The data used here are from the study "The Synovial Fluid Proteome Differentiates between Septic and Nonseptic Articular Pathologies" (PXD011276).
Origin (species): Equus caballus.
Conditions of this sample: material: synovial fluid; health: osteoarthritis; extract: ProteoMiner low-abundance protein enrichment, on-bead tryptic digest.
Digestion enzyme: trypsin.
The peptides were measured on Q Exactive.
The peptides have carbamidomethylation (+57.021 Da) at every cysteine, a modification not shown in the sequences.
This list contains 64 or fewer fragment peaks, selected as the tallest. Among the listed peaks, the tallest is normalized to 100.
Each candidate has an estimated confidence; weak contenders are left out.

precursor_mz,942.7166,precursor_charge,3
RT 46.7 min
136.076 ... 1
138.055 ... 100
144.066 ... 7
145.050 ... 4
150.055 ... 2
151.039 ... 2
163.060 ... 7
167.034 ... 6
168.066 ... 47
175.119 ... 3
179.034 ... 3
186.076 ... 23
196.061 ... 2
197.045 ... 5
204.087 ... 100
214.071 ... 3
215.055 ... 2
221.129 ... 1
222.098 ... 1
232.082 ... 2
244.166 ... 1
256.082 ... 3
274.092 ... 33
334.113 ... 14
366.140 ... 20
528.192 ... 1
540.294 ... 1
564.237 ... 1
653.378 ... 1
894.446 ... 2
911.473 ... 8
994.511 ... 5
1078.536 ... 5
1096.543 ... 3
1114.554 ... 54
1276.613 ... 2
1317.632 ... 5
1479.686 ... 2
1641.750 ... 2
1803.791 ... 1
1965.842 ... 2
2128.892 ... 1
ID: NGSLFAFR with an N-glycan of about 1914 Da, composition not settled, taking the precursor as the M+1 isotope peak (very likely)
Measured neutral mass: 2825.128 Da
Fragment ions: {"y(1)": 175.12, "y(4)": 540.29, "y(5)": 653.38, "oxonium HexNAc fragment": 138.06, "oxonium HexNAc fragment": 144.07, "oxonium HexNAc-2H2O": 168.07, "oxonium HexNAc-H2O": 186.08, "oxonium HexNAc": 204.09, "oxonium NeuAc-H2O": 274.09, "oxonium HexHexNAc": 366.14, "oxonium Hex2HexNAc": 528.19, "Y0": 911.47, "Y1": 1114.55, "Y2": 1317.63, "Y3": 1479.69, "Y4": 1641.75, "Y5": 1803.79}